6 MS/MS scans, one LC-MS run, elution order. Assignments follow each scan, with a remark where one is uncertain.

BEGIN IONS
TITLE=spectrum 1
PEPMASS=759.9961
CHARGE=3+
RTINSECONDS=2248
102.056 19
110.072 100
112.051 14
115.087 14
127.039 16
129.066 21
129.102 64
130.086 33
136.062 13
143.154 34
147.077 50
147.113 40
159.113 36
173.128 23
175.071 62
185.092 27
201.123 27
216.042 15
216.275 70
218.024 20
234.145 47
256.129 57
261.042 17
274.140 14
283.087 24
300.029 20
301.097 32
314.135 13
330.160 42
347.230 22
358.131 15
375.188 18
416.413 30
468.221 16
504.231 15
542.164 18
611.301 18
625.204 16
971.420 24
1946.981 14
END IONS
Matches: {"SSVTTAGHHHNNPGS(+79.97)GYM(+15.99)LSK": "55%", "SSVTTAGHHHNNPGSGY(+79.97)M(+15.99)LSK": "25%", "SSVTT(+79.97)AGHHHNNPGSGYM(+15.99)LSK": "5%"}
These differ only in where the modification sits.
Protein match: Glutamate receptor ionotropic, NMDA 2B (Grin2b, Q01097)
Precursor neutral mass: 2276.966 Da
Assignments (first sequence):
| m/z | ion |
|---|---|
| 110.072 | imm H |
| 129.102 | y1-H2O |
| 175.071 | b2 |
| 256.129 | b3-H2O |
| 147.077 | a2 |
| 234.145 | y2 |
| 147.113 | y1 |
| 130.086 | y1-NH3 |
| 971.420 | y9-CH4SO |
| 347.230 | y3 |
| 375.188 | b4 |
| 542.164 | int PGS(+79.97)GY |
| 274.140 | b3 |

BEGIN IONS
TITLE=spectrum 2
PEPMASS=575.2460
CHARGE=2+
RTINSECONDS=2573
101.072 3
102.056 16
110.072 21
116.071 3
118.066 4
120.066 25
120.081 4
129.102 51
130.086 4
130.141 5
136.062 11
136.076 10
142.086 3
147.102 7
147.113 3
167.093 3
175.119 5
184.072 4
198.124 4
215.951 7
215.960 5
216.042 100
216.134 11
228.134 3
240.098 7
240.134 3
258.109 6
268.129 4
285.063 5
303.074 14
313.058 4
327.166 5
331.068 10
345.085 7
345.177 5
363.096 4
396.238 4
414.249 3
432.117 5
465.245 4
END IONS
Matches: {"SKEQLNSY(+79.97)T": "95%"}
Mods: phosphorylation on Y8
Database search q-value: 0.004
Protein match: Neuronal membrane glycoprotein M6-b (Gpm6b, P35803)
Precursor neutral mass: 1148.477 Da
Assignments:
| m/z | ion |
|---|---|
| 216.042 | imm Y(ph) |
| 120.066 | y1 |
| 102.056 | y1-H2O |
| 216.134 | b2 |
| 136.076 | imm Y |
| 345.085 | y2-H2O |
| 327.166 | b3-H2O |
| 345.177 | b3 |
| 432.117 | y3-H2O |
| 363.096 | y2 |
| 198.124 | b2-H2O |
| 101.072 | imm Q |

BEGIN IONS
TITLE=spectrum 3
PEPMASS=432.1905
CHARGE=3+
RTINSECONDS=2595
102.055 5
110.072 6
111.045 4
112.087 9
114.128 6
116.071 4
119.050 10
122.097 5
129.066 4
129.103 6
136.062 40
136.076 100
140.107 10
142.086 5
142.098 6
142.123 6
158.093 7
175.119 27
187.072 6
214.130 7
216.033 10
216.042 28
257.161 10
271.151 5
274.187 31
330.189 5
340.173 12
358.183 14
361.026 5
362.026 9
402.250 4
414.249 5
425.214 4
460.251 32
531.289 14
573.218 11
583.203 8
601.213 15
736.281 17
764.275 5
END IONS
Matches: {"RGGSY(+79.97)YAGEVR": "95%"}
Mods: phosphorylation on Y5
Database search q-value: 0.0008
Protein match: Apical junction component 1 homolog (Ajm1, A2AJA9)
Precursor neutral mass: 1293.550 Da
Assignments:
| m/z | ion |
|---|---|
| 136.076 | imm Y |
| 460.251 | y4 |
| 274.187 | y2 |
| 216.042 | imm Y(ph) |
| 175.119 | y1 |
| 736.281 | a6 |
| 601.213 | b5 |
| 358.183 | b4 |
| 531.289 | y5 |
| 340.173 | b4-H2O |
| 573.218 | a5 |
| 257.161 | y2-NH3 |
| 112.087 | imm R-NH3 |
| 583.203 | b5-H2O |
| 158.093 | y1-NH3 |
| 214.130 | b2 |
| 187.072 | int GE |
| 764.275 | b6 |
| 330.189 | a4 |
| 102.055 | imm E |
| 271.151 | b3 |
| 129.066 | int AG |

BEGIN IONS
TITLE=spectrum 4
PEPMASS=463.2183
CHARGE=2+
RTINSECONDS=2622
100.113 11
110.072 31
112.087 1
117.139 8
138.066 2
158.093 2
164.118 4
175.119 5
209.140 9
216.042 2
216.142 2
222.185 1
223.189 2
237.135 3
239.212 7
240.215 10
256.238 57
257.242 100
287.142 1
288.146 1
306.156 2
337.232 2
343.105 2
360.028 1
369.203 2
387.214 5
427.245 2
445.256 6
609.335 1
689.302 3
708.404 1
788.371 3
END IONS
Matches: {"HVY(+79.97)LSAR": "98%"}
Mods: phosphorylation on Y3
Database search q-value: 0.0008
Protein match: NADH-cytochrome b5 reductase 1 (Cyb5r1, Q9DB73)
Precursor neutral mass: 924.422 Da
Assignments:
| m/z | ion |
|---|---|
| 110.072 | imm H |
| 209.140 | a2 |
| 175.119 | y1 |
| 788.371 | y6 |
| 237.135 | b2 |
| 689.302 | y5 |
| 158.093 | y1-NH3 |
| 216.042 | imm Y(ph) |
| 112.087 | imm R-NH3 |

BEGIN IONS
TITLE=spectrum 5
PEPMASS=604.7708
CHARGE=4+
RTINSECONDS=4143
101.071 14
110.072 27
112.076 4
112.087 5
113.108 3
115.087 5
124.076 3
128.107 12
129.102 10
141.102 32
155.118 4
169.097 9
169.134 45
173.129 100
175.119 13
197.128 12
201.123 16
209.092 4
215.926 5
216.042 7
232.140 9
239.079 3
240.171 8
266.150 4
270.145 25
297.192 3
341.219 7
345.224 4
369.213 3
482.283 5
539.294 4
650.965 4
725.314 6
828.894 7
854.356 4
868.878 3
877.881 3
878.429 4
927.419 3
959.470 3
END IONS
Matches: {"TVS(+79.97)VPVEGRPHGEHEY(+79.97)HLGR": "90%"}
Mods: phosphorylation on S3 and phosphorylation on Y16
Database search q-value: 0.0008
Protein match: Ras/Rap GTPase-activating protein SynGAP (Syngap1, F6SEU4)
Precursor neutral mass: 2415.054 Da
Assignments:
| m/z | ion |
|---|---|
| 173.129 | a2 |
| 169.134 | int VP-CO |
| 110.072 | imm H |
| 270.145 | b3-H3PO4 |
| 201.123 | b2 |
| 175.119 | y1 |
| 197.128 | int VP |
| 232.140 | y2 |
| 216.042 | imm Y(ph) |
| 725.314 | y5 |
| 112.087 | imm R-NH3 |
| 482.283 | y4 |
| 345.224 | y3 |
| 539.294 | int PVEGR |
| 854.356 | y6 |
| 369.213 | b4-H3PO4 |

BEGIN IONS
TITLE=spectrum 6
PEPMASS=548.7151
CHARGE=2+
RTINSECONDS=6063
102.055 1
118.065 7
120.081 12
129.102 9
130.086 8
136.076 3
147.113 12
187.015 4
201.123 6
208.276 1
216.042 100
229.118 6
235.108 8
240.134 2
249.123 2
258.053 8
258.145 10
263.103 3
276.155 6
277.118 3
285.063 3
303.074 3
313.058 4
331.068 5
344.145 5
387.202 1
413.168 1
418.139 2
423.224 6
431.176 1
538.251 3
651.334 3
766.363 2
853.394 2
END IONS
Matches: {"Y(+79.97)SDLDFEK": "98%"}
Mods: phosphorylation on Y1
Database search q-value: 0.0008
Precursor neutral mass: 1095.416 Da
Assignments:
| m/z | ion |
|---|---|
| 216.042 | a1 |
| 147.113 | y1 |
| 120.081 | imm F |
| 258.145 | y2-H2O |
| 129.102 | y1-H2O |
| 130.086 | y1-NH3 |
| 235.108 | int DF-CO |
| 423.224 | y3 |
| 276.155 | y2 |
| 229.118 | int DL |
| 201.123 | int DL-CO |
| 344.145 | int DLD |
| 331.068 | b2 |
| 313.058 | b2-H2O |
| 303.074 | a2 |
| 263.103 | int DF |
| 136.076 | imm Y |
| 538.251 | y4 |
| 651.334 | y5 |
| 277.118 | int FE |
| 766.363 | y6 |
| 249.123 | int FE-CO |
| 853.394 | y7 |
| 431.176 | int SDLD |
| 102.055 | imm E |

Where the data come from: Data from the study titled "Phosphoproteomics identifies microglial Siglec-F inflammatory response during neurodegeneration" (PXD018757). Sample origin: Mus musculus. Phosphoproteomics of mouse models of neurodegeneration (CK-p25, 5XFAD, Tau P301S) in hippocampus and cortex, compared with wild-type or control mice. TMT-multiplexed peptides were enriched for phosphotyrosine, MAPK/CDK substrate motifs or global phosphopeptides. Conditions of this sample: method: TMT labelled, phosphopeptide enrichment, LC-MS/MS; extract: phosphotyrosine enrichment. The digestion used trypsin. Ions fragmented via HCD.